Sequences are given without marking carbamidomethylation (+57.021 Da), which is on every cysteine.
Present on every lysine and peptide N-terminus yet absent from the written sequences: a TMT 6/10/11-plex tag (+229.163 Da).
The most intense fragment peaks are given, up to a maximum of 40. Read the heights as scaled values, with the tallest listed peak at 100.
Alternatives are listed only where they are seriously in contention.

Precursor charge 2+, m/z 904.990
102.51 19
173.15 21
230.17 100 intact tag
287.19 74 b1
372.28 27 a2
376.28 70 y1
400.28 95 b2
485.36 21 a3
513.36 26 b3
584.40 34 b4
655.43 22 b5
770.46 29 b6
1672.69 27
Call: GILAADESTGSMAK
Confidence in the match: 99%
Elemental formula: C71[13C]8H135N17[15N]2O26S
Monoisotopic mass: 1807.9755 Da
Backbone bonds with an ion: 7 of 13
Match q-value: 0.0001
Source protein: Fructose-bisphosphate aldolase C-B (aldocb, Q8JH70)
Position in protein: 29-42
Species: Danio rerio
Order taken from the database: E7-A13

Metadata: The sample material stems from Danio rerio. Conditions of this sample: material: testis; time: 21 days exposure. The peptides come from proteins digested with trypsin. The mass spectrometer was Q Exactive.